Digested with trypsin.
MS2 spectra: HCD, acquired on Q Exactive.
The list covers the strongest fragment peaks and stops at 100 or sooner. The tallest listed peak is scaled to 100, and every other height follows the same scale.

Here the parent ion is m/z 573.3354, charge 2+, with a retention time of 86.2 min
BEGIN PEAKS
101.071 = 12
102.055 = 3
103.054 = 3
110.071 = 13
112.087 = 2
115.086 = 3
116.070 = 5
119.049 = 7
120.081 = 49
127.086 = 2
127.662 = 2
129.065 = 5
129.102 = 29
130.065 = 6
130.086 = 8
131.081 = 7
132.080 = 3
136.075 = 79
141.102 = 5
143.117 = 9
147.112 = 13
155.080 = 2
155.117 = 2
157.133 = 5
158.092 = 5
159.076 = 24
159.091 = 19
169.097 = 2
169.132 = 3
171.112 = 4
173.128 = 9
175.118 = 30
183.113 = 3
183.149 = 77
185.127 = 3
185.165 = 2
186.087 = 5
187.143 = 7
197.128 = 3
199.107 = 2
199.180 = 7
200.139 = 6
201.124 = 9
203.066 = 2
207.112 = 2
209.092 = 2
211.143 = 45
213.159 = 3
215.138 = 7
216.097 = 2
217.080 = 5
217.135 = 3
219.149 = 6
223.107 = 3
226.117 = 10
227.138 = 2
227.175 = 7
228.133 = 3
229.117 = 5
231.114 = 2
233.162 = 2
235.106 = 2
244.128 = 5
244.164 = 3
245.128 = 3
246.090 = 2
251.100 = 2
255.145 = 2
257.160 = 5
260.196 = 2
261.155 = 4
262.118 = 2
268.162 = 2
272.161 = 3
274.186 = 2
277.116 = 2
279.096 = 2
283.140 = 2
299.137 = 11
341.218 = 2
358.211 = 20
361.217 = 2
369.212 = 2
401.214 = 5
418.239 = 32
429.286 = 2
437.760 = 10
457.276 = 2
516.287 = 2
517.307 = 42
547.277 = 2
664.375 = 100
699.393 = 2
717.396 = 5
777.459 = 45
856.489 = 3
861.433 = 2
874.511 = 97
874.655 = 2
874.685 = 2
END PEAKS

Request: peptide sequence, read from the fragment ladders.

The neutral mass is 1144.656 Da for the 2+ precursor at m/z 573.3354.

y fragments, read from the C-terminus, starting with one water and one proton (19.018):
y1 175.118: +156.100 = R
y2 274.186: +99.068 = V
y3 361.217: +87.031 = S
y4 418.239: +57.022 = G
y5 517.307: +99.068 = V
y6 664.375: +147.068 = F
y7 777.459: +113.084 = L/I
y8 874.511: +97.052 = P
The last y ion falls 271.15 short of MH+, which corresponds to unidentified residues

b series, N-terminal residue first, counted from a proton (1.007):
b2 159.076: +158.069 = a gap, perhaps A + S, or G + T
b3 272.161: +113.085 = L/I
b4 369.212: +97.051 = P

Combined: [158.069 Da]LPLFVGSVR. These steps give only the mass of each gap. L is written for L/I.

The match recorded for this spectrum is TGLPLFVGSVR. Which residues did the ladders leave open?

- TG: calculated 158.069, observed 158.069
Its calculated mass is 1144.660 Da, and the precursor gives 1144.656.

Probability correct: 99%
Interpreted peaks: 112.09 -> imm(R-NH3), 120.08 -> imm(F), 131.08 -> a2, 143.12 -> internal-GL-CO, 158.09 -> y1-NH3, 159.08 -> b2, 171.11 -> internal-GL, 175.12 -> y1, 183.15 -> internal-LP-CO, 211.14 -> internal-LP, 226.12 -> internal-VGS-H2O, 244.13 -> internal-VGS, 244.16 -> a3, 257.16 -> y2-NH3, 268.16 -> internal-GLP, 272.16 -> b3, 274.19 -> y2, 341.22 -> a4, 358.21 -> internal-PLF, 361.22 -> y3, 369.21 -> b4, 401.21 -> y4-NH3, 418.24 -> y4, 437.76 -> y8++, 457.28 -> internal-PLFV, 517.31 -> y5, 664.38 -> y6, 777.46 -> y7, 874.51 -> y8